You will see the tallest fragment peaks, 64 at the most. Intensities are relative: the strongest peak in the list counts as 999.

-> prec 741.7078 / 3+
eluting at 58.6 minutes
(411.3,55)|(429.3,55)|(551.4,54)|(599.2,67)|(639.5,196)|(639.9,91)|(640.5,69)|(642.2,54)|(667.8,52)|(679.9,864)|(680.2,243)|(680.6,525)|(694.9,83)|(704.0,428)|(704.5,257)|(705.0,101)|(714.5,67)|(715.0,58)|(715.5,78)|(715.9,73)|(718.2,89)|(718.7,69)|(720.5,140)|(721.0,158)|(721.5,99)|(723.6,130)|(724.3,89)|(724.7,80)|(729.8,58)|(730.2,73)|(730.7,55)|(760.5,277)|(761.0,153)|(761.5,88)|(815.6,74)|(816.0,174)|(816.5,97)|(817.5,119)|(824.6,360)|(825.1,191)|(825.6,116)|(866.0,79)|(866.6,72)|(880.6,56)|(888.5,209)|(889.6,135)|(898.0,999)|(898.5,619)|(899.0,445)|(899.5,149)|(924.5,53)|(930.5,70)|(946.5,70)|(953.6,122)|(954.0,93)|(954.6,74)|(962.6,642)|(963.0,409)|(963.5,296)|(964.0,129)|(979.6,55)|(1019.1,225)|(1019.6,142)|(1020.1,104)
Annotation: 898.0 is y15^2, 679.9 is y17^3, 962.6 is y16^2, 680.6 is b12^2, 704.0 is y12^2, 824.6 is y14^2, 760.5 is y13^2, 1019.1 is y17^2, 639.5 is y11^2, 817.5 is b7, 946.5 is b8, 979.6 is y8, 411.3 is b4-H2O, 429.3 is b4, 551.4 is y4
Hits:
- ADLEM[Oxidation]QIEGLQDELAYLKK (confidence 0.99)
Modifications: oxidation on M5; Elemental formula: C97H159N23O34S; Precursor mass error: -5.6 ppm; Matched intensity: 43%; Precursor neutral mass: 2222.102 Da; Order taken from the database: A1-D2, G9-Q11, E13-A15, Y16-K19

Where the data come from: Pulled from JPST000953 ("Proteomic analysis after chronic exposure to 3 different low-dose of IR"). Recorded for this sample: organism: Oryzias latipes; material: whole body. The enzyme used for digestion was trypsin. Fragment masses are of low resolution, good to about 0.5 m/z.